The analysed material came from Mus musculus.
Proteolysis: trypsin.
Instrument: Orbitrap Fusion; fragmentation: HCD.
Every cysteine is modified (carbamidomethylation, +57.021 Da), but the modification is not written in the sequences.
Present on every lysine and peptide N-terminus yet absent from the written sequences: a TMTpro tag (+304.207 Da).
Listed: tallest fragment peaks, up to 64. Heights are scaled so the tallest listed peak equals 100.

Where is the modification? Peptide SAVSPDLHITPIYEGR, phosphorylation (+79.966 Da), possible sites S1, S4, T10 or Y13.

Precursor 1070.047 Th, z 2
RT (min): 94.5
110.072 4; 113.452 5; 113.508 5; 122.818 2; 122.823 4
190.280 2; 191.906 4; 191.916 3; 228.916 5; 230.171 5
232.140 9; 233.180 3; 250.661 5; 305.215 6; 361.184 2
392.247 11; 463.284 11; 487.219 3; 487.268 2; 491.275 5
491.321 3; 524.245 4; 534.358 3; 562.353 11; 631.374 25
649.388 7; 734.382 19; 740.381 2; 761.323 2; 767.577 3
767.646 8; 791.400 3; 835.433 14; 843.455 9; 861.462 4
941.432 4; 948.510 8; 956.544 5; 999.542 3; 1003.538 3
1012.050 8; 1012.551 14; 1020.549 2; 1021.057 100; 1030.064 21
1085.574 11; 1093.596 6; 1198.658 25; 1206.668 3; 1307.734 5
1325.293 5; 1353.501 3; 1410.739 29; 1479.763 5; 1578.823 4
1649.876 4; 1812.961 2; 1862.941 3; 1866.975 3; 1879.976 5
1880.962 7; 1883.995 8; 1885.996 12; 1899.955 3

The site is S4, that is, SAVS[Phospho]PDLHITPIYEGR. The evidence from b1 at 392.247, b2 at 463.284 and b3 at 562.353 fits S4 and not S1. Take y7 at 835.433, y10 at 1198.658 and y12 at 1410.739: this evidence fits S4 and not T10. Looking at y6 at 734.382, y10 at 1198.658 and y12 at 1410.739, the match is with S4, not with Y13.

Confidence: 99%
Fragment annotation: 110.072 is imm H, 232.140 is y2, 305.215 is cleaved tag, 361.184 is y3, 392.247 is b1, 463.284 is b2, 524.245 is y4, 534.358 is a3, 562.353 is b3, 631.374 is b4-H3PO4, 734.382 is y6, 740.381 is y13-H3PO4^2, 835.433 is y7, 843.455 is b6-H3PO4, 941.432 is b6, 948.510 is y8, 956.544 is b7-H3PO4, 1021.057 is prec-H3PO4^2, 1085.574 is y9, 1093.596 is b8-H3PO4, 1198.658 is y10, 1307.734 is b10-H3PO4, 1410.739 is y12, 1479.763 is y13-H3PO4, 1578.823 is y14-H3PO4, 1649.876 is y15-H3PO4